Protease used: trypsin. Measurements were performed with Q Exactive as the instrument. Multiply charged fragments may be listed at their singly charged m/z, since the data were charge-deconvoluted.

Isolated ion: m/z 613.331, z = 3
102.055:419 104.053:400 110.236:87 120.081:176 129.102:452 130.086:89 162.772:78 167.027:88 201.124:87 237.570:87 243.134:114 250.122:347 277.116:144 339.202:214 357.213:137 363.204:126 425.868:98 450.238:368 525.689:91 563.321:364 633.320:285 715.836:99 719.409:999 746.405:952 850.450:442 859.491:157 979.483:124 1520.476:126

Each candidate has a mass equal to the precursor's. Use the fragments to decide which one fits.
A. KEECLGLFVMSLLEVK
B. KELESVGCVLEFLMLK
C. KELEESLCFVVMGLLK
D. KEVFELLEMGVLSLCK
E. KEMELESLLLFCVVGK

KEVFELLEMGVLSLCK, choice D.

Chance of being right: 0.99
Peaks accounted for:
- 250.12: y2 +CK
- 363.20: y3 +L
- 450.24: y4 +S
- 563.32: y5 +L
- 719.41: y7 +GV
- 850.45: y8 +M
- 979.48: y9 +E
- 357.21: b3 +KEV
- 633.32: b5 +FE
- 746.41: b6 +L
- 859.49: b7 +L
- 129.10: y1-H2O
- 130.09: y1-NH3
- 339.20: b3-H2O
- 201.12: internal-LS
- 243.13: internal-EL
- 277.12: internal-FE
- 102.06: imm. E
- 104.05: imm. M
- 120.08: imm. F